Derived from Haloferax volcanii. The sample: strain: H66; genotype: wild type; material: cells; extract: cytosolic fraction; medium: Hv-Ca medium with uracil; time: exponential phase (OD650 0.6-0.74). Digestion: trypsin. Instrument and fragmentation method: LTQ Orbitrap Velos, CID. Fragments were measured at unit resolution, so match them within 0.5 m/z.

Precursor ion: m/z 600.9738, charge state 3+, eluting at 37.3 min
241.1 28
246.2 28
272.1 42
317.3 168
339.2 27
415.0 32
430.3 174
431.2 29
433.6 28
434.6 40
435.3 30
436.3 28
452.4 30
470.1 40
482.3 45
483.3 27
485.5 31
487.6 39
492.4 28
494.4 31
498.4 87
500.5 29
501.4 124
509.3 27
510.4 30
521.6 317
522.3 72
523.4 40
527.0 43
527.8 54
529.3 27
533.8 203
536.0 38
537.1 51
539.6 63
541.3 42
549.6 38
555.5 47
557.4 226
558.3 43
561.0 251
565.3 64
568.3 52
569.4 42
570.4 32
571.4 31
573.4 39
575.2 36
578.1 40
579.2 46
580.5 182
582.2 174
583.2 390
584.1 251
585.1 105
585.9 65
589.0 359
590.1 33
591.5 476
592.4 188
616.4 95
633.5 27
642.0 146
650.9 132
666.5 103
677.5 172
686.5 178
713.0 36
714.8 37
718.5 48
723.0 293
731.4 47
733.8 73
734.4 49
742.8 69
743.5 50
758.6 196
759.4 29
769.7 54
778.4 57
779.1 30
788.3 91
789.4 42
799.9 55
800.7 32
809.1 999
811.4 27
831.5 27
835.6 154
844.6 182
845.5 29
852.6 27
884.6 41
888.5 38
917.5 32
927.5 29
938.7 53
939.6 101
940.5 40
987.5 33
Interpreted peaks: 246.2 is y2, 317.3 is y3, 430.3 is y4, 501.4 is y5, 616.4 is y6, 731.4 is y7, 788.3 is y8, 917.5 is y9, 666.5 is y12^2+, 723.0 is y13^2+, 758.6 is y14^2+, 809.1 is y15^2+, 844.6 is y16^2+, 884.6 is b8, 650.9 is b12^2+, 686.5 is b13^2+, 835.6 is y16-H2O^2+, 498.4 is b9-H2O^2+, 642.0 is b12-H2O^2+, 677.5 is b13-H2O^2+, 431.2 is y4 M+1, 789.4 is y8 M+1
First choice: IATALREEEGDDAIAAR (very high, 99%)
Mods: none
Chemical formula: C74H125N23O29
Monoisotopic mass: 1799.9014 Da
Intensity explained: 38%
Bond coverage: 13 of 16
Stretches of unproven order: R6-E8, A16-R17